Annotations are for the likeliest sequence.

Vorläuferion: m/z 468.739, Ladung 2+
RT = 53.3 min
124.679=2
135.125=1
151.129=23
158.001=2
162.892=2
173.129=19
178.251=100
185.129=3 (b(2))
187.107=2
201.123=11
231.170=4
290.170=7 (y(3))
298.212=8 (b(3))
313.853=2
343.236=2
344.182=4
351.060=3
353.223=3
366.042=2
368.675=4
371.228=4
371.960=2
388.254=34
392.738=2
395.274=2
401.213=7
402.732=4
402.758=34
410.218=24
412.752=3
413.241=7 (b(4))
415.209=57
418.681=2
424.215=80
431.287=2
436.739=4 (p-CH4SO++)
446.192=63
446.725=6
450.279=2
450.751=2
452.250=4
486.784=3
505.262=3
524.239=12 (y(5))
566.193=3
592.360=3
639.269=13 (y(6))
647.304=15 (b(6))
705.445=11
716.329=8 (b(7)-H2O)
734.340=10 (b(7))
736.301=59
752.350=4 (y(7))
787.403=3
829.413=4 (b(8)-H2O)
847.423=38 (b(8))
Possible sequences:
1. ALIDSM(ox)SLA - 0.99
Modifications: oxidation on M6; Elemental formula: C39H69N9O15S; Theoretical neutral mass: 935.4634 Da; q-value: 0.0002; Taxon: Homo sapiens

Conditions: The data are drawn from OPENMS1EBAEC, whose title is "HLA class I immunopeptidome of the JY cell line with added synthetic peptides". Sampled organism(s): Homo sapiens. Recorded for this sample: strain: JY cell line. Data were acquired on peptides that had not been treated with a protease. Fragmentation was done with CID.